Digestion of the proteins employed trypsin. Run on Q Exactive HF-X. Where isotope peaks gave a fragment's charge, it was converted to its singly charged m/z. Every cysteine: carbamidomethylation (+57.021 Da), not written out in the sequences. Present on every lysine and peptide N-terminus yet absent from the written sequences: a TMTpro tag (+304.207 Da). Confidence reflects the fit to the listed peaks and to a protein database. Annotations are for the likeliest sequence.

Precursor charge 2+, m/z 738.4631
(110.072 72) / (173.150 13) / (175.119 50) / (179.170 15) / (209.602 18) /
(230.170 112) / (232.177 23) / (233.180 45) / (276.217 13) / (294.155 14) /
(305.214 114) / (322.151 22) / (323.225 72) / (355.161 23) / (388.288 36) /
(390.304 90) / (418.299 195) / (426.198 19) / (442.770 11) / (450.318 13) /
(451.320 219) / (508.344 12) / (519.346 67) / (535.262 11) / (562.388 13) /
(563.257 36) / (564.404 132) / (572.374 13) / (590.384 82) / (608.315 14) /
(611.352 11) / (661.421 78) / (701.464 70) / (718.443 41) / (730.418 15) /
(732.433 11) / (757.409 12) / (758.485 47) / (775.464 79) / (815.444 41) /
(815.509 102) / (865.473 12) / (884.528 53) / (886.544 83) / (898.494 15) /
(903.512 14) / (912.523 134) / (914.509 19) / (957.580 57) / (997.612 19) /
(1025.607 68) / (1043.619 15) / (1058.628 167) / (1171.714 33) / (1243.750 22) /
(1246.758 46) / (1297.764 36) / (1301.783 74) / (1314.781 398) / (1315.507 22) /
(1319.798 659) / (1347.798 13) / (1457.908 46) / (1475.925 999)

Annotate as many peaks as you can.
- y1 +K, 451.320
- y2 +L, 564.404
- y3 +H, 701.464
- y4 +G, 758.485
- y5 +G, 815.509
- y6 +A, 886.544
- y7 +A, 957.580
- y8 +T, 1058.628
- b1 +I, 418.299
- b2 +T, 519.346
- b3 +A, 590.384
- b4 +A, 661.421
- b5 +G, 718.443
- b6 +G, 775.464
- b7 +H, 912.523
- b8 +L, 1025.607
- b3-H2O, 572.374
- a1, 390.304
- a3, 562.388
- a7, 884.528
- a8, 997.612
- precursor, 1475.925
- imm(H), 110.072
- tag ion, 305.214

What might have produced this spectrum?
ITAAGGHLK (almost certain, 99%)

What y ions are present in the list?
y1, y2, y3, y4, y5, y6, y7 and y8.

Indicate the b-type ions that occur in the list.
b1, b2, b3, b4, b5, b6, b7 and b8.

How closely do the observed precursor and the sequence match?
The theoretical m/z is 738.4631, which gives an error of 0.0 ppm.

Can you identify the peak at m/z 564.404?
The signal at m/z 564.404 is annotated y2: the last 2 residues (LK), charge 1+.